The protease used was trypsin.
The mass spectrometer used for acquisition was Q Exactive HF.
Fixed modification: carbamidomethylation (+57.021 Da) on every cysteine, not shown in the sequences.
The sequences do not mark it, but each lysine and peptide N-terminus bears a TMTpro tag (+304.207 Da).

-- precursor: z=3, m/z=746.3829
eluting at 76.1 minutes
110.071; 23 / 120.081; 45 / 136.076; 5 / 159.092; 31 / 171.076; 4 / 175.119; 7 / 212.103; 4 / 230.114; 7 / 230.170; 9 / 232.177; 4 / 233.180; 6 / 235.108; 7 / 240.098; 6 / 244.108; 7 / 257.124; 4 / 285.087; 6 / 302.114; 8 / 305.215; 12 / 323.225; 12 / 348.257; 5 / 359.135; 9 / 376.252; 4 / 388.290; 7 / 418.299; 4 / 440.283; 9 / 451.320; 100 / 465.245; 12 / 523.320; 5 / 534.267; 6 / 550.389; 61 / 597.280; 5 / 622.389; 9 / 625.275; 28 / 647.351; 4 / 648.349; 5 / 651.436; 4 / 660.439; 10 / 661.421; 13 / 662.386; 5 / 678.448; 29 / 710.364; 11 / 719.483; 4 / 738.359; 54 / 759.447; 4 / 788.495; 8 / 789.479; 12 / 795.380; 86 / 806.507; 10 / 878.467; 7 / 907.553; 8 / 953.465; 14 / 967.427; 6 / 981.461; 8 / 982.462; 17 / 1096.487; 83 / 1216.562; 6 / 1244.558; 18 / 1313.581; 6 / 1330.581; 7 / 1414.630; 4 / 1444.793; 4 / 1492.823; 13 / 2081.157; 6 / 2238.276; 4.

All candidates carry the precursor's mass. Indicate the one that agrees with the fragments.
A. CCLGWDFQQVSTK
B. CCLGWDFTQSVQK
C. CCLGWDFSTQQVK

Choice C (CCLGWDFSTQQVK). Matched b and y ions: 7 for A, 8 for B and 12 for C.

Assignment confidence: 99%
Peak labels:
451.320 → y1
795.380 → b4
1096.487 → b6
550.389 → y2
738.359 → b3
120.081 → imm F
159.092 → imm W
678.448 → y3
625.275 → b2
953.465 → a5
661.421 → y3-NH3
305.215 → cleaved tag
789.479 → y4-NH3
465.245 → b1
710.364 → a3
660.439 → y3-H2O
806.507 → y4
359.135 → int GWD
302.114 → int WD
907.553 → y5
981.461 → b5
788.495 → y4-H2O
235.108 → int FS
244.108 → int GW
1330.581 → b8
230.114 → int TQ
597.280 → a2
257.124 → int QQ
212.103 → int TQ-H2O